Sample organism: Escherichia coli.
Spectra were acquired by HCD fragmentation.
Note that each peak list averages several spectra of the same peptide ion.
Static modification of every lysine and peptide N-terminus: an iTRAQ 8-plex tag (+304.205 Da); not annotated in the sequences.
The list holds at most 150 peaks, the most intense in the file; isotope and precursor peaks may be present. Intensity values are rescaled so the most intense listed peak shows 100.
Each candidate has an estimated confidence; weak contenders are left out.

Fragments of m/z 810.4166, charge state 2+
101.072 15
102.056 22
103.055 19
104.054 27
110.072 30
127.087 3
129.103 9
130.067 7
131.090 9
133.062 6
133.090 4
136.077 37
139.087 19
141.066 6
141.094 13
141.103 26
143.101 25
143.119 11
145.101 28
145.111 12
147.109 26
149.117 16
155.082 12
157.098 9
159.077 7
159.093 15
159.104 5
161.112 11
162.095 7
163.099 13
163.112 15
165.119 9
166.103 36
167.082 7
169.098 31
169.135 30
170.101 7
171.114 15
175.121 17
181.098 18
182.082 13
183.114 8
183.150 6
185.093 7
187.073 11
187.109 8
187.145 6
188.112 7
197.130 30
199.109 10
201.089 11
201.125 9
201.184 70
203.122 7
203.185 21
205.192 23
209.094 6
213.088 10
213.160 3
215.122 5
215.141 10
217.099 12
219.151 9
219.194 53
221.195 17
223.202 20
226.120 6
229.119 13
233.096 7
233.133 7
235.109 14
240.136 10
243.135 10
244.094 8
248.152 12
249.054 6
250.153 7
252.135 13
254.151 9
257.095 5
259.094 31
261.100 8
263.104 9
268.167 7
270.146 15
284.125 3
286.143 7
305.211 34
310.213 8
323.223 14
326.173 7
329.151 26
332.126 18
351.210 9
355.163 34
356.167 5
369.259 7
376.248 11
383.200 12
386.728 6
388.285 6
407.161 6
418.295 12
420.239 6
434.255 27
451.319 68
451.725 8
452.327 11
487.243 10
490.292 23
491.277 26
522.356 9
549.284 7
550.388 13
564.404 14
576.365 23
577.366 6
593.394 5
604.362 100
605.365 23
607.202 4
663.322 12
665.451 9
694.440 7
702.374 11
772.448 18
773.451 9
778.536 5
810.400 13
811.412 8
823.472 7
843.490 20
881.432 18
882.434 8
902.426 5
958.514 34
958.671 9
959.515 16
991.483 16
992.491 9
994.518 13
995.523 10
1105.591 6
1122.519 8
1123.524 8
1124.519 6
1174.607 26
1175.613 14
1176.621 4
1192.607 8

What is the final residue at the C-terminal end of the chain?
Tyrosine, i.e. Y.

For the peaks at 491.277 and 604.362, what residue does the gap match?
The peaks are 113.085 apart, matching leucine or isoleucine (L/I) with residue mass 113.084.

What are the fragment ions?
182.082 = y1 +Y, 329.151 = y2 +F, 434.255 = b1 +E, 491.277 = b2 +G, 604.362 = b3 +L, 772.448 = b5 +PA, 843.490 = b6 +A, 958.514 = b7 +D, 1105.591 = b8 +F, 1192.607 = b9 +S, 1174.607 = b9-H2O, 576.365 = a3, 102.056 = imm. E, 136.077 = imm. Y, 305.211 = whole tag, 577.366 = a3 isotope, 605.365 = b3 isotope, 773.451 = b5 isotope, 959.515 = b7 isotope, 1175.613 = b9-H2O isotope, 1176.621 = b9-H2O 2nd isotope

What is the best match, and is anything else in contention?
{"EGLPAADFSVFY": "99%"}

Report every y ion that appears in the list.
y1 and y2.

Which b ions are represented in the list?
b1, b2, b3, b5, b6, b7, b8 and b9.